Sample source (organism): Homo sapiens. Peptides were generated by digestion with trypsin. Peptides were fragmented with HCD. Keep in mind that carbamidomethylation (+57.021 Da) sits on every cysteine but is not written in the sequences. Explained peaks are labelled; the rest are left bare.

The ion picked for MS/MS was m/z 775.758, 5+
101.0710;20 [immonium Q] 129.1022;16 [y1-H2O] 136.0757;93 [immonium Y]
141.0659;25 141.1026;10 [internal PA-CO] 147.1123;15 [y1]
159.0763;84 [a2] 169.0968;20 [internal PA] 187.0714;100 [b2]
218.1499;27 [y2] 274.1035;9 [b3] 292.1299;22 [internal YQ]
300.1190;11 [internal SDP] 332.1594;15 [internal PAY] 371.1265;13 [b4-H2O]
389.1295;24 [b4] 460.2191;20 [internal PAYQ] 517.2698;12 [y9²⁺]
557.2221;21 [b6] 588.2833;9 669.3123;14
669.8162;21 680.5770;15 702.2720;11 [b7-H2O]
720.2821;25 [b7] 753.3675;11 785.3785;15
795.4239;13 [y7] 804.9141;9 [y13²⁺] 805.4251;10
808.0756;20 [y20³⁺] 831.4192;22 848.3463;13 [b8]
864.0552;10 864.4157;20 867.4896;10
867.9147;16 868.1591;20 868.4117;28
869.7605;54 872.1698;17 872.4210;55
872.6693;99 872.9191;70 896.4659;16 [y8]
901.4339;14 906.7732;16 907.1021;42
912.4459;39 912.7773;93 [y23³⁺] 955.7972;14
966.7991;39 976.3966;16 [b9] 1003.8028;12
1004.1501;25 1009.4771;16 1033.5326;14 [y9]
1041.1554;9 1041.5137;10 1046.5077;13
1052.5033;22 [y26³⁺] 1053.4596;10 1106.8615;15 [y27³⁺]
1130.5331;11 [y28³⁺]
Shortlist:
1. GESDPAYQQYQDAAN[Deamidated]NLREDYKFHHTFSTEIAK, probability 0.30
2. GESDPAYQQYQDAANN[Deamidated]LREDYKFHHTFSTEIAK, probability 0.25
3. GESDPAYQQYQ[Deamidated]DAANNLREDYKFHHTFSTEIAK, probability 0.20
4. GESDPAYQQYQDAANNLREDYKFHHTFSTEIAK selected as M+1, probability 0.15
Protein: Protein disulfide-isomerase A4 (PDIA4, P13667)
Organism: Homo sapiens
Precursor neutral mass: 3873.754 Da